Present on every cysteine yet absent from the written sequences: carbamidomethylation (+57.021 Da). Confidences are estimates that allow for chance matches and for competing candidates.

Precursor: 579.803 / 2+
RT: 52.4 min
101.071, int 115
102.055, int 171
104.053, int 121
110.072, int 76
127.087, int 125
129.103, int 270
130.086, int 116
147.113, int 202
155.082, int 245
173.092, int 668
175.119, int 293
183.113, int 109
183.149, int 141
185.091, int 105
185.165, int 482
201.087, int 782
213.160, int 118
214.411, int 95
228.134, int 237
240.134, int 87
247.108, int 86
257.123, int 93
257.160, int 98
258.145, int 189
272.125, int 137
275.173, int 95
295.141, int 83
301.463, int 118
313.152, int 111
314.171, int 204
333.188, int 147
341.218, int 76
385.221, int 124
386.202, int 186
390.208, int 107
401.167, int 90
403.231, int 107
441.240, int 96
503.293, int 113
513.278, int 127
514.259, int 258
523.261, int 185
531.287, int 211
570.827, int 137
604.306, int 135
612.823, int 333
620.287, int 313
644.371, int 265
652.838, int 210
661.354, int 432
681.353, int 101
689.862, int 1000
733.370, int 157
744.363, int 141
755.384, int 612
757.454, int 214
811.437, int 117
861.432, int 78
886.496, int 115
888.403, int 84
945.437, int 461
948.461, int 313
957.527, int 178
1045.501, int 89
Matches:
1. LPSQISAGEEK	0.99
Modifications: none; Elemental formula: C49H83N13O19; Monoisotopic mass: 1157.5928 Da; Intensity explained: 19%; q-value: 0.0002
Fragment matches: 101.071 -> imm. Q; 102.055 -> imm. E; 129.103 -> y1-H2O; 130.086 -> y1-NH3; 147.113 -> y1; 183.149 -> a2; 258.145 -> y2-H2O; 514.259 -> y10-H2O(2+); 523.261 -> y10(2+); 620.287 -> y6; 733.370 -> y7; 861.432 -> y8; 948.461 -> y9

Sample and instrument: The sample comes from Sus scrofa domesticus. Proteins were digested with trypsin. The measurements used Q Exactive HF as the mass spectrometer and HCD for fragmentation.